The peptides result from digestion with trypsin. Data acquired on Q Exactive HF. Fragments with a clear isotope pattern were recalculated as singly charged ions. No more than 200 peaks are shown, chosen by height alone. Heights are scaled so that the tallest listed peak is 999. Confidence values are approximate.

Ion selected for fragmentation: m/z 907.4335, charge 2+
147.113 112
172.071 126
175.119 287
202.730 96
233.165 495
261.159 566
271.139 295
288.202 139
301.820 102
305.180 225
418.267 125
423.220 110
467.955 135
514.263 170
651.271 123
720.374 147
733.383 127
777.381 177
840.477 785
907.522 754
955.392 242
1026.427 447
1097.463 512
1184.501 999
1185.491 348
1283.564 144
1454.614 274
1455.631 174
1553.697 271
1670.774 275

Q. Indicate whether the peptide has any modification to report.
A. Yes. Reportable: cysteinylation on C10.

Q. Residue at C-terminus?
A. Arginine, R.

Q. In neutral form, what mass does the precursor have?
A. Result 1812.852 Da; calc: (m/z − 1.00728) × 2.

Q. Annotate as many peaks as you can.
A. 175.119 y1, 288.202 y2, 733.383 y6, 955.392 y7, 1026.427 y8, 1097.463 y9, 1184.501 y10, 1283.564 y11, 1454.614 y13, 1553.697 y14, 261.159 b2, 514.263 b5-NH3, 233.165 a2, 172.071 internal GN, 271.139 internal VGN

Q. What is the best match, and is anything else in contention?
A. IFVGNVSAAC(cys)TSQELR
Posterior probability: 90%

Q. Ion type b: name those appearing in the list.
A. b2.

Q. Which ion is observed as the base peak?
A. The m/z 1184.501 peak is y10, meaning the last 10 residues (SAACTSQELR), charge 1+.

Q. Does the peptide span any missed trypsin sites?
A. No.